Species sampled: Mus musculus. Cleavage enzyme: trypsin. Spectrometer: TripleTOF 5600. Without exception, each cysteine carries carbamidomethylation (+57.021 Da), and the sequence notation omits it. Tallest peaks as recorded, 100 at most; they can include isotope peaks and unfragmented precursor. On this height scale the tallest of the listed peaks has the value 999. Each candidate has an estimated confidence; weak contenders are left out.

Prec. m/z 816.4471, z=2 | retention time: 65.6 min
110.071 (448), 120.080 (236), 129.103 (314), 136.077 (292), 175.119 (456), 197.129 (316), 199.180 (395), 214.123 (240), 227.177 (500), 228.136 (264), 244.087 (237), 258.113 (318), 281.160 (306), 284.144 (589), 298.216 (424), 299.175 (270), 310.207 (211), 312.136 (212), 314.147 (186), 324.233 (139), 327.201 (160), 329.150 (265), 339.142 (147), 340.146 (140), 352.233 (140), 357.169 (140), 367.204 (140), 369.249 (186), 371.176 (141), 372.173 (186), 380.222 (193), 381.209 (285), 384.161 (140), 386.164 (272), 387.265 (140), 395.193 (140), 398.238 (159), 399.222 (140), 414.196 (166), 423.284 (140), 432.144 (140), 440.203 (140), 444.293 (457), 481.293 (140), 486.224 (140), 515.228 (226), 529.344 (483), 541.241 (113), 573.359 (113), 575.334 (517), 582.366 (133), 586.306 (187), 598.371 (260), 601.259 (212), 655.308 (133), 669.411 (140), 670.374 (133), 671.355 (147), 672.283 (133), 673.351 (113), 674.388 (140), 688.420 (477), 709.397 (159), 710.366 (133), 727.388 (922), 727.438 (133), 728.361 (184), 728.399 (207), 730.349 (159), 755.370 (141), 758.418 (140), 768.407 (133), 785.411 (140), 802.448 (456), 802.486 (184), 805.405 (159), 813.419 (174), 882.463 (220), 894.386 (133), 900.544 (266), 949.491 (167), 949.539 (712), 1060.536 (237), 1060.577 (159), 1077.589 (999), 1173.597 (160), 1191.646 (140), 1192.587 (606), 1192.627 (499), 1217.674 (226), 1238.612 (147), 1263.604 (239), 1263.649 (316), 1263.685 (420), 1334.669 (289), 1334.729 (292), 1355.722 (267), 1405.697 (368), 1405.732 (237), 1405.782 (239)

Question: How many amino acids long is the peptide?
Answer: Peptide length = 15 residues.

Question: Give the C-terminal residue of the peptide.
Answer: R, that is, arginine.

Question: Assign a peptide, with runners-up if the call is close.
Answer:
  LLAAADQFNIMGIVR - very strong

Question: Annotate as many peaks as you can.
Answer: 1077.589 = y9; 949.539 = y8; 575.334 = y5; 227.177 = b2; 1192.627 = y10; 688.420 = y6; 444.293 = y4; 175.119 = y1; 802.448 = y7; 298.216 = b3; 199.180 = a2; 1263.649 = y11; 1334.669 = y12; 386.164 = AADQ internal; 1405.732 = y13; 120.080 = immonium F; 369.249 = b4; 813.419 = b8-NH3; 327.201 = LAAA internal; 1060.577 = y9-NH3; 387.265 = y3

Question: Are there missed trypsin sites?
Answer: There are none.

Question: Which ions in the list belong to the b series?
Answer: b2, b3 and b4.

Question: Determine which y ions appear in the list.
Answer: y1, y3, y4, y5, y6, y7, y8, y9, y10, y11, y12 and y13.